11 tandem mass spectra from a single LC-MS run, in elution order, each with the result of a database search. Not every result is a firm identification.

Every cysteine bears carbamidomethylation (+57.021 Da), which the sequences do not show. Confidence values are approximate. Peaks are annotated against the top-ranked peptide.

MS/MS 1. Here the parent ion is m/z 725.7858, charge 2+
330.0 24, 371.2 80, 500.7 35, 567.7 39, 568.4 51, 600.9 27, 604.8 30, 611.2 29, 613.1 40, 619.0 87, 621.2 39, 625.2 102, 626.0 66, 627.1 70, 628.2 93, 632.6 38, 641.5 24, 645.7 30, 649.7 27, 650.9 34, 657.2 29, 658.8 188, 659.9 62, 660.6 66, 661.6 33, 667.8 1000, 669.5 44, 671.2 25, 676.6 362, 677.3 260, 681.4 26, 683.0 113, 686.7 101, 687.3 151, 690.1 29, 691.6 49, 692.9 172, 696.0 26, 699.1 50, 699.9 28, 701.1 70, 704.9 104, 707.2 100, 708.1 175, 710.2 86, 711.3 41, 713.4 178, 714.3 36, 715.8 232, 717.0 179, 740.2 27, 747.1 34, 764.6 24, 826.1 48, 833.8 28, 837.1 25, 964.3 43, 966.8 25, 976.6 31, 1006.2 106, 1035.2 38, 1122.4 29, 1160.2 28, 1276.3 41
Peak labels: 371.2 y3 | 625.2 y5 | 676.6 parent-H3PO4²⁺ | 740.2 y6 | 1122.4 y9
Possible peptides: {"LSQSS[Phospho]QDSS[Phospho]PVR": "50%", "LSQS[Phospho]SQDSS[Phospho]PVR": "25%", "LSQSS[Phospho]QDS[Phospho]SPVR": "10%", "LSQS[Phospho]SQDS[Phospho]SPVR": "5%"}

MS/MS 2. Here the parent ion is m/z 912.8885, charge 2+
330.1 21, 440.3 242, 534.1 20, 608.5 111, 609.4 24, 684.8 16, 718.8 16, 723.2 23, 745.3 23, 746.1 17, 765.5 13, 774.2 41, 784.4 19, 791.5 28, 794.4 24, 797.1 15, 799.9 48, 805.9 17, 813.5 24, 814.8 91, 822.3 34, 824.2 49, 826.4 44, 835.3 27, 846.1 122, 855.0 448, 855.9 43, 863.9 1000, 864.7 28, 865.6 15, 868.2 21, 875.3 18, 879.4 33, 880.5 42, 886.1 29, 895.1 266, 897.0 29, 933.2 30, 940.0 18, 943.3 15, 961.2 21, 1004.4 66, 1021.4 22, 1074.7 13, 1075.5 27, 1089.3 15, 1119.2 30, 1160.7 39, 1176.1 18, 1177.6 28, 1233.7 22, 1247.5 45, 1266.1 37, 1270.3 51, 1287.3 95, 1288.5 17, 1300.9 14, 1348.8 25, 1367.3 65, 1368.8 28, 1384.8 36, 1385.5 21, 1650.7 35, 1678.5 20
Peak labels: 440.3 y4 | 608.5 y6 | 609.4 y6 M+1 | 723.2 b8-H3PO4 | 745.3 y15²⁺ | 794.4 b9-H3PO4 | 822.3 y17²⁺ | 835.3 y9-H3PO4 | 846.1 y8 | 863.9 parent-H3PO4²⁺ | 933.2 y9 | 1004.4 y10 | 1075.5 y11 | 1247.5 y13 | 1287.3 b14-H3PO4 | 1288.5 b14-H3PO4 M+1 | 1385.5 b14 | 1650.7 b17
Possible peptides: {"T[Phospho]PGNQATAASGT[Phospho]PAPPAR": "80%", "T[Phospho]PGNQATAAS[Phospho]GTPAPPAR": "20%"}

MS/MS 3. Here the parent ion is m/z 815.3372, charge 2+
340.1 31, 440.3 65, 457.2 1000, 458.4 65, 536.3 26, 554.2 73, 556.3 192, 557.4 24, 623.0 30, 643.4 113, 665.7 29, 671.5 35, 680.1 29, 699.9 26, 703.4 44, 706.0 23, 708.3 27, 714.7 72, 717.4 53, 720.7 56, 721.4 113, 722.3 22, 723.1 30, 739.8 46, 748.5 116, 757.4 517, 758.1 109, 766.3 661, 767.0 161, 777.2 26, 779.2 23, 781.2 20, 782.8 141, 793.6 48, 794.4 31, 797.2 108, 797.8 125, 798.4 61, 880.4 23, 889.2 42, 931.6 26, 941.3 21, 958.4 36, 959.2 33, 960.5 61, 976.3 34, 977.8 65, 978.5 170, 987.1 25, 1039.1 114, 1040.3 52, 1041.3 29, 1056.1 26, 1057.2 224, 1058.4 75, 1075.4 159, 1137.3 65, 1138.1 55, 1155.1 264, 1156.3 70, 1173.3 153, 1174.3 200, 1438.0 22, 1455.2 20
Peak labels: 440.3 y4-NH3 | 457.2 y4 | 458.4 y4 M+1 | 554.2 b6-H3PO4 | 556.3 y5 | 557.4 y5 M+1 | 643.4 y6 | 671.5 y12²⁺ | 721.4 b7-H3PO4 | 722.3 b7-H3PO4 M+1 | 766.3 parent-H3PO4²⁺ | 880.4 y9-H3PO4 | 889.2 b9-H3PO4 | 960.5 y9-H2O | 976.3 b10-H3PO4 | 978.5 y9 | 1075.4 b11-H3PO4
Possible peptides: {"NSSS[Phospho]PVS[Phospho]PASVPGQR": "35%", "NSSS[Phospho]PVSPAS[Phospho]VPGQR": "25%", "NSSSPVS[Phospho]PAS[Phospho]VPGQR": "20%", "NSS[Phospho]SPVS[Phospho]PASVPGQR": "5%"}

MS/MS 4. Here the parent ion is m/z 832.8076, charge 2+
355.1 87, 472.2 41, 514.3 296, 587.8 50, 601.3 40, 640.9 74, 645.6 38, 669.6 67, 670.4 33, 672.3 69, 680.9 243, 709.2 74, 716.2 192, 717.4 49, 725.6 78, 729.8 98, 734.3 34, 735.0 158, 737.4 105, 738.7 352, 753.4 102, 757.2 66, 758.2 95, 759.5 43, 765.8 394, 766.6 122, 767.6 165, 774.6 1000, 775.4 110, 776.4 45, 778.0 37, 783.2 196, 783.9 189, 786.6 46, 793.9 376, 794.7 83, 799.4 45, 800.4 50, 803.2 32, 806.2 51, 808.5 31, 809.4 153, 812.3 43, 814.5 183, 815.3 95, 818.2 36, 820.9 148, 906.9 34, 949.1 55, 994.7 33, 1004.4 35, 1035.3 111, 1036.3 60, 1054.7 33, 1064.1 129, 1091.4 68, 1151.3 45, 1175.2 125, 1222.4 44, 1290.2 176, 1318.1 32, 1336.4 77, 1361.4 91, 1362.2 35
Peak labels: 472.2 y5-H2O | 514.3 b6 | 716.2 y7 | 717.4 y7 M+1 | 738.7 b14²⁺ | 783.9 parent-H3PO4²⁺ | 949.1 b9 | 1064.1 y9 | 1151.3 y10 | 1175.2 b11 | 1222.4 y11 | 1290.2 b12 | 1318.1 y13-H2O | 1336.4 y13 | 1361.4 b13
Possible peptides: {"KAEGGASS[Phospho]T[Phospho]PEDADGI": "90%", "KAEGGAS[Phospho]ST[Phospho]PEDADGI": "10%"}

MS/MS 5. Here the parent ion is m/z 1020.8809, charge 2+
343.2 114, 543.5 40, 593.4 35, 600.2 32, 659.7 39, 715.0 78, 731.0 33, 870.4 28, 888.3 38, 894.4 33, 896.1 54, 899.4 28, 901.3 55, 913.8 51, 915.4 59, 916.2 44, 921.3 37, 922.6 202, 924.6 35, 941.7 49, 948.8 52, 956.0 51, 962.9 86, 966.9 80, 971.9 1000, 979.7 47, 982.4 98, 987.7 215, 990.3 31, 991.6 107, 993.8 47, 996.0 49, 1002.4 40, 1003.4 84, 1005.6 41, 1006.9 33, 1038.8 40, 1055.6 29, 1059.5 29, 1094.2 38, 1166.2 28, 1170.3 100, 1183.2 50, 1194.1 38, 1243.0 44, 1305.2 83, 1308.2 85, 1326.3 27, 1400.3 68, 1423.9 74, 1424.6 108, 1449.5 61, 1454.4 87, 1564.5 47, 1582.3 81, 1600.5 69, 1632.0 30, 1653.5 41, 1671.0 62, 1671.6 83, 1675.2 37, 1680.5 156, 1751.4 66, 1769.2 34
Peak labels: 343.2 y3 | 543.5 y5 | 600.2 b5-NH3 | 870.4 y8-H3PO4 | 888.3 b8-H3PO4 | 971.9 parent-H3PO4²⁺ | 1170.3 y10 | 1400.3 b12-H3PO4 | 1424.6 y12 | 1600.5 b14-H3PO4 | 1671.6 b15-H3PO4 | 1680.5 b14-H2O
Possible peptides: {"MNEEIS[Phospho]SDSES[Phospho]ESLAPR": "30%", "MNEEISS[Phospho]DSES[Phospho]ESLAPR": "30%", "MNEEIS[Phospho]SDS[Phospho]ESESLAPR": "5%", "MNEEISS[Phospho]DS[Phospho]ESESLAPR": "5%"}

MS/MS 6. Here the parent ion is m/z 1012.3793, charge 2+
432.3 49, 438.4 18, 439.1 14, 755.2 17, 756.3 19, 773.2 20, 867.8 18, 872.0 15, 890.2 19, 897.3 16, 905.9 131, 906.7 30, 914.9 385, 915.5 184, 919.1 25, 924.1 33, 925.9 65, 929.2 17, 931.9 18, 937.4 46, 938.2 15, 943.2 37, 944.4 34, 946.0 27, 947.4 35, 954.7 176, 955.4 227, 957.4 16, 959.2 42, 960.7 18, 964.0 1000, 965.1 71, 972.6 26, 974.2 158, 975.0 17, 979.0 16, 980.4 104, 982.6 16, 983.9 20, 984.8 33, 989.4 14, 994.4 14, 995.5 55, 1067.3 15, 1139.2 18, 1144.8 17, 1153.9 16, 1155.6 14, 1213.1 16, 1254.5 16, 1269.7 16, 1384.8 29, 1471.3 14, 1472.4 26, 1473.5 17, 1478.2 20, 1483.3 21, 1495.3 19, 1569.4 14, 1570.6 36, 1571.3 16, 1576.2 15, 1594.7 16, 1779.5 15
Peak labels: 432.3 y4 | 937.4 a9 | 947.4 b9-H2O | 954.7 b10-H3PO4 | 955.4 y8-NH3
Possible peptides: {"LGNGIS[Phospho]DDLSS[Phospho]EEDGEAR": "50%", "LGNGISDDLS[Phospho]S[Phospho]EEDGEAR": "30%", "LGNGIS[Phospho]DDLS[Phospho]SEEDGEAR": "10%"}

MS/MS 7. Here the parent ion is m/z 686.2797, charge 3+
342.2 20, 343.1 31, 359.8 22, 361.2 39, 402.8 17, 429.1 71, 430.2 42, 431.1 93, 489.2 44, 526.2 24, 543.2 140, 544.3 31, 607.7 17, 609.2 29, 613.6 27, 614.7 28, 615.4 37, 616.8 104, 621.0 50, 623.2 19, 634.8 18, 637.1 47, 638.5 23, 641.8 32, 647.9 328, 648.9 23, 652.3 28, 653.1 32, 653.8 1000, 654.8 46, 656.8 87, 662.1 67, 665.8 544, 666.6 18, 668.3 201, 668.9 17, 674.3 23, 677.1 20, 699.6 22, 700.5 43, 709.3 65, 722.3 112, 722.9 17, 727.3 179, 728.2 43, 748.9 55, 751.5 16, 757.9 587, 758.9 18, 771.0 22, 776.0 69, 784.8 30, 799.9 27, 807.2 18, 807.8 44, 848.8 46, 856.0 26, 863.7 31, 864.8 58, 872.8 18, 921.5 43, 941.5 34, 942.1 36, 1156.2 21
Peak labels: 343.1 y3-H2O | 361.2 y3 | 489.2 y4 | 526.2 b5-NH3 | 543.2 b5 | 544.3 b5 M+1 | 616.8 y10-H3PO4²⁺ | 652.3 y5 | 653.8 parent-H3PO4³⁺ | 656.8 y10-H2O²⁺ | 665.8 y10²⁺ | 722.3 y11²⁺ | 727.3 b7 | 728.2 b7 M+1 | 757.9 y12²⁺ | 784.8 b13²⁺ | 799.9 b14-H3PO4²⁺ | 848.8 b14²⁺ | 864.8 y14²⁺ | 921.5 y15²⁺
Possible peptides: {"SQIDVALS[Phospho]QDS[Phospho]TYQGER": "60%", "SQIDVALS[Phospho]QDST[Phospho]YQGER": "30%", "SQIDVALSQDS[Phospho]T[Phospho]YQGER": "5%"}

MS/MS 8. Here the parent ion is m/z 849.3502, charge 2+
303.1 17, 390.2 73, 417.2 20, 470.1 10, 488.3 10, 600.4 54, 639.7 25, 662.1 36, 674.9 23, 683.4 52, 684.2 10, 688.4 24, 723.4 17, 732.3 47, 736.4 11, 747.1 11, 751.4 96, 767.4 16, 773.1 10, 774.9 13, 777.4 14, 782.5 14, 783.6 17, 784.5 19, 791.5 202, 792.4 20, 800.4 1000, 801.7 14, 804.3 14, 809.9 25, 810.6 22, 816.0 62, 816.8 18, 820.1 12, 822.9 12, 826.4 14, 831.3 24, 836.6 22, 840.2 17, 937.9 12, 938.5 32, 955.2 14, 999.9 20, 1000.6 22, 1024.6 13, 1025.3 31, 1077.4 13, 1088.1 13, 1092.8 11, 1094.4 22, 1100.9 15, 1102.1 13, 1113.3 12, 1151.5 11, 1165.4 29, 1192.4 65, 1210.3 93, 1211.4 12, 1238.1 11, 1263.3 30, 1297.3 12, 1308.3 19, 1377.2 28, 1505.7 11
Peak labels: 390.2 y3 | 600.4 y5 | 662.1 b7-H3PO4 | 683.4 y13-H3PO4²⁺ | 800.4 parent-H3PO4²⁺ | 938.5 y8 | 1000.6 b10-H3PO4 | 1025.3 y9 | 1094.4 y10-H3PO4 | 1165.4 y11-H3PO4 | 1192.4 y10 | 1210.3 b12-H3PO4 | 1211.4 b12-H3PO4 M+1 | 1263.3 y11
Possible peptides: {"SFSLAS[Phospho]SGNS[Phospho]PISQR": "75%", "SFSLASS[Phospho]GNS[Phospho]PISQR": "20%"}

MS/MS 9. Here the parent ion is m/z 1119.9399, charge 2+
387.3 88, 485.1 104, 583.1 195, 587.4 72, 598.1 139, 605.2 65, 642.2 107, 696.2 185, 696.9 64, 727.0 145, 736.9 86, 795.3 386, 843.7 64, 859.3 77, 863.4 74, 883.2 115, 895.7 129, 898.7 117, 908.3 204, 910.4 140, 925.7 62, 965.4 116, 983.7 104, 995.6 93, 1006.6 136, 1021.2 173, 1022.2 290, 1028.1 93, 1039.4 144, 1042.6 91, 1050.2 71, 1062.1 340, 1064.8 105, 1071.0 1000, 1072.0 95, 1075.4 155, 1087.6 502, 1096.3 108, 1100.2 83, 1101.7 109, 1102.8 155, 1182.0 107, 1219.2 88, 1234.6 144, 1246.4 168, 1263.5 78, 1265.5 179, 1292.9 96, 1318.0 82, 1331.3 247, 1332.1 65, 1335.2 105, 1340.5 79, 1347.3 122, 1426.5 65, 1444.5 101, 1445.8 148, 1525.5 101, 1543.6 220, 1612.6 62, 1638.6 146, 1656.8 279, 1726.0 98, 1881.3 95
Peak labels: 485.1 y4-H3PO4 | 583.1 y4 | 598.1 y5-H3PO4 | 696.2 y5 | 795.3 y6 | 863.4 b8 | 908.3 y7 | 1021.2 y8 | 1071.0 parent-H3PO4²⁺ | 1426.5 b13-H2O | 1444.5 b13 | 1543.6 b14 | 1656.8 b15 | 1726.0 b16-H3PO4
Possible peptides: {"TSVATQCDPEEIIVLS[Phospho]DS[Phospho]D": "90%"}

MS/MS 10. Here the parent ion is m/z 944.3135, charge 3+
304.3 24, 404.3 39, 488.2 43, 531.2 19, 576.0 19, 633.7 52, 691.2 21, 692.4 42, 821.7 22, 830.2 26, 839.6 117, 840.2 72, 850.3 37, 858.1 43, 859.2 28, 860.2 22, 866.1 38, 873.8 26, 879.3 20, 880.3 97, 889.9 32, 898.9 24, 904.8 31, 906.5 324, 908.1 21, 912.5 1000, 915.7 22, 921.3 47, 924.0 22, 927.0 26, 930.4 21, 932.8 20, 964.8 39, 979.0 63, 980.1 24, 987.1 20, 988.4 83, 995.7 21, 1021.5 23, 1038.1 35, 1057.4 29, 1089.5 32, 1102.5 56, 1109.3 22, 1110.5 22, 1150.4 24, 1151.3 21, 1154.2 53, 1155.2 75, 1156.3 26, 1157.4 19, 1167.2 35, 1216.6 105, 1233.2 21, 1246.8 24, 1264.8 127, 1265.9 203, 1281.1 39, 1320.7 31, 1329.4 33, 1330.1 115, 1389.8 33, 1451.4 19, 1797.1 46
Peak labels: 531.2 y4 | 633.7 y10²⁺ | 839.6 y13²⁺ | 840.2 b7-H2O | 858.1 b7 | 859.2 b7 M+1 | 906.5 b15-H3PO4²⁺ | 921.3 y7 | 1154.2 b9 | 1264.8 b20²⁺
Possible peptides: {"YFGFDDLS[Phospho]ES[Phospho]EDDDDDDCQVER": "90%"}

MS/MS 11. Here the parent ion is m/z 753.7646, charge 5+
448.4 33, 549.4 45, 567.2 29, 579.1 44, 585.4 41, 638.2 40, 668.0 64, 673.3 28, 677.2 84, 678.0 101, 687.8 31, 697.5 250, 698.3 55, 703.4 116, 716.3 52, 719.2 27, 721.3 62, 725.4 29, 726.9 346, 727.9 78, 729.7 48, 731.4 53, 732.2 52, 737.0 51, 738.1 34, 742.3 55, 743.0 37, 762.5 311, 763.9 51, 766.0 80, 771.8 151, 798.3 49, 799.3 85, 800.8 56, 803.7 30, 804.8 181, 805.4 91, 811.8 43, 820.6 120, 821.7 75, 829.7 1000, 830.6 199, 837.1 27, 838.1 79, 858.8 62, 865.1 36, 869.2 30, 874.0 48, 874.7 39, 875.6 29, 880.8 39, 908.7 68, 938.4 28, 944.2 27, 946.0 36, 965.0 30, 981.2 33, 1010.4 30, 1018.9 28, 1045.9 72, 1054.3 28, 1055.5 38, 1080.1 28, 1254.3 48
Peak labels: 549.4 y4 | 677.2 b14²⁺ | 726.9 b15²⁺ | 762.5 b16²⁺ | 805.4 y7-NH3 | 829.7 y16²⁺
Possible peptides: {"LAS[Phospho]PSGSTSSGLEVVAPEVTSAPVSGPGILDDSATICR": "25%", "LASPSGS[Phospho]TSSGLEVVAPEVTSAPVSGPGILDDSATICR": "5%", "LASPS[Phospho]GSTSSGLEVVAPEVTSAPVSGPGILDDSATICR": "5%", "LASPSGSTS[Phospho]SGLEVVAPEVTSAPVSGPGILDDSATICR": "5%"}

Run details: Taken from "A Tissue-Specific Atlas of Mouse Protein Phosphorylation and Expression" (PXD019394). The sample material stems from Mus musculus. The sample: run type: fraction series; material: testis; extract: phosphopeptides, SCX-IMAC enrichment; fraction: 2. The digestion used trypsin. Setup: LTQ Orbitrap, CID. MS2 resolution: low (0.5 m/z tolerance).